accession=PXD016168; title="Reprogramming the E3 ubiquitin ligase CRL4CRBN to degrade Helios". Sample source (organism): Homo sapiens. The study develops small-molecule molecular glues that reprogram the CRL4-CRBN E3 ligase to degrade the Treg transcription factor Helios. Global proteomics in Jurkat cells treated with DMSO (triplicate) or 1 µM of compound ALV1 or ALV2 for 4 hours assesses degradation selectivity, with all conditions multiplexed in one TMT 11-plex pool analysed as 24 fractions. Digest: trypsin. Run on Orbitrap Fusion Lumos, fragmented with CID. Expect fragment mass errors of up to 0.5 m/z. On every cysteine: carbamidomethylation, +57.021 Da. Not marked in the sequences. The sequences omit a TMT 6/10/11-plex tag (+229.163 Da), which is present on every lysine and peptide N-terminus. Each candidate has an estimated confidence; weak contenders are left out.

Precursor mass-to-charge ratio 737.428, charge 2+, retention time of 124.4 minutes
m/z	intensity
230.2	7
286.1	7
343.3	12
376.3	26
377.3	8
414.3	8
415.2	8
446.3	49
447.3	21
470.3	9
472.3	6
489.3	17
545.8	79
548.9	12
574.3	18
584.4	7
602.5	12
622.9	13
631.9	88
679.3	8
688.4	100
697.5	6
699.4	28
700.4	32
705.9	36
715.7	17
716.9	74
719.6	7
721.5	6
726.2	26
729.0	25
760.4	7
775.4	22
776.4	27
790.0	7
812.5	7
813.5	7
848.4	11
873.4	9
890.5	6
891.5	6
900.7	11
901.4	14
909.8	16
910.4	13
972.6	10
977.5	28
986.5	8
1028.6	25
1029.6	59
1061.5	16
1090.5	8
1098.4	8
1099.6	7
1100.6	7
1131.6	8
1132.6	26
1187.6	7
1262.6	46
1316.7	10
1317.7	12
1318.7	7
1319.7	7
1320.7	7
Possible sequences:
  LAGLDITDASLR 90%
Elemental formula: C61[13C]4H113N16[15N]O21
Monoisotopic mass: 1472.8401 Da
Backbone bonds with an ion: 6 of 11
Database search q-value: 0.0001
Organism: Homo sapiens
Peak assignments: 343.3 [b1+]; 414.3 [b2+]; 446.3 [y4+]; 584.4 [b4+]; 699.4 [b5+]; 775.4 [y7+]; 812.5 [b6+]; 873.4 [y8-NH3+]; 890.5 [y8+]; 986.5 [y9-NH3+]; 1028.6 [b8+]; 1131.6 [y11+]